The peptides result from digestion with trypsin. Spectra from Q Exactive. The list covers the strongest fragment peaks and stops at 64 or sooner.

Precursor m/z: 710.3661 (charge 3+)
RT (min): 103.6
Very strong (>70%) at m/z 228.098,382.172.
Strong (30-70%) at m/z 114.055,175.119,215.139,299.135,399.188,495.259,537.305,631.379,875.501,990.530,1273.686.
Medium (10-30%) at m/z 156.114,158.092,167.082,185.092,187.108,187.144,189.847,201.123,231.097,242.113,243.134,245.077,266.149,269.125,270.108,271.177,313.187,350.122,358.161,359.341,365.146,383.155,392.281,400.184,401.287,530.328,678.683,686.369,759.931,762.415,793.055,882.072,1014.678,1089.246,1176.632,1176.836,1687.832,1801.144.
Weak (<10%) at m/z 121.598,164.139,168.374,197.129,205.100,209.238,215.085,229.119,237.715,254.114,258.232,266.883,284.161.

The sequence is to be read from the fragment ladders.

Since the precursor at m/z 710.3661 has charge 3+, its neutral mass is 2128.076 Da.

y ions, from the C-terminus, starting at water plus a proton (19.018):
y1 175.119: +156.101 = R
y3 401.287: +226.168 = maybe L/I + L/I
y4 530.328: +129.041 = E
y5 631.379: +101.051 = T
y6 762.415: +131.036 = M
y7 875.501: +113.086 = L/I
y8 990.530: +115.029 = D
y10 1176.632: +186.102 = a gap that may be S + V (this step gives no order)
y11 1273.686: +97.054 = P
How far from the last y ion to MH+? 855.40 = a gap, not read here

b series, read from the N-terminus, beginning at a proton (1.007):
b1 114.055: +113.048 = A with the terminal +42.01
b2 228.098: +114.043 = N
b3 299.135: +71.037 = A
b4 400.184: +101.049 = T

Given the precursor mass, the b ion at 400.184 and the y ion at 1273.686 break bonds that are 456.22 apart: a gap, not read here

Putting the steps together: [Acetyl]-ANAT{456.22}P{186.102}DLMTE{226.168}R. This is not a full sequence. Read L as L or I.

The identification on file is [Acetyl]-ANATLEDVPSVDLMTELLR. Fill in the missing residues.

456.22: LEDV, 456.222 by calculation
186.102: SV, 186.100 by calculation
226.168: LL, 226.168 by calculation
Whole peptide: calculated 2128.072 Da, measured 2128.076.

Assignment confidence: 99%
Labelled peaks: 175.12 y1; 401.29 y3; 530.33 y4; 631.38 y5; 762.42 y6; 875.50 y7; 990.53 y8; 1176.63 y10; 1273.69 y11; 114.06 b1; 228.10 b2; 299.14 b3; 400.18 b4; 158.09 y1-NH3; 271.18 y2-NH3; 382.17 b4-H2O; 383.16 b4-NH3; 495.26 b5-H2O; 167.08 int PS-H2O; 185.09 int PS; 187.11 int SV; 187.14 int TL-CO; 197.13 int VP; 201.12 int DL-CO; 215.14 int TL; 229.12 int DL; 231.10 int TE; 243.13 int LE; 245.08 int ED; 266.15 int VPS-H2O; 284.16 int VPS; 358.16 int LED; 399.19 int DVPS